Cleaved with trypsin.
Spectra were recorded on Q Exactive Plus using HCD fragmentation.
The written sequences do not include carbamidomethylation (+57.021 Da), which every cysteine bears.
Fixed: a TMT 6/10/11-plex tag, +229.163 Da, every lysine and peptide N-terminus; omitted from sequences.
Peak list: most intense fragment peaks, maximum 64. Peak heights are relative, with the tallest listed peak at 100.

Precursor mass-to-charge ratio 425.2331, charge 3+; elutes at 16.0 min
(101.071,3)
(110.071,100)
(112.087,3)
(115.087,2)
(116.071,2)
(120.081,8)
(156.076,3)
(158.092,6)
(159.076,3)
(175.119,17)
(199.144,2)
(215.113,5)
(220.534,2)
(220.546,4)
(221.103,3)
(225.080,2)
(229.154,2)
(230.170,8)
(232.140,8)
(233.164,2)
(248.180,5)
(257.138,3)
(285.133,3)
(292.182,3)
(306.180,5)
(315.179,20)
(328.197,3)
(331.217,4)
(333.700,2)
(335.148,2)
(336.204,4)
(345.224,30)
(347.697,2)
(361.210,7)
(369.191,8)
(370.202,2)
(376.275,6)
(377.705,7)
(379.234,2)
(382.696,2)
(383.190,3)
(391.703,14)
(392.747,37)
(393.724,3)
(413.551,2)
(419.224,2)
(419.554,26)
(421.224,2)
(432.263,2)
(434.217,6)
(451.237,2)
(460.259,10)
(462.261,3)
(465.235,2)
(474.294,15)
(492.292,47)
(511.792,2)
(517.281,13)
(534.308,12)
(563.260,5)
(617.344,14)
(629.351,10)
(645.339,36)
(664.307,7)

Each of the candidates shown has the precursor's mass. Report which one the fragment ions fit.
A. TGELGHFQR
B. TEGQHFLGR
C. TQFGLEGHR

(B)

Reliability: confident, 99%
Ions assigned: 110.071 immonium H; 492.292 y4; 645.339 b4; 345.224 y3; 419.554 prec-NH3+++; 315.179 y5++; 175.119 y1; 391.703 b5++; 617.344 a4; 517.281 b3; 460.259 b2; 629.351 y5; 232.140 y2; 120.081 immonium F; 230.170 tag ion; 158.092 y1-NH3; 215.113 y2-NH3; 331.217 b1; 383.190 b5-NH3++; 112.087 immonium R-NH3; 328.197 y3-NH3; 285.133 internal HF; 101.071 immonium Q; 257.138 internal HF-CO; 432.263 a2; 465.235 b6++; 382.696 b5-H2O++; 419.224 prec-H2O+++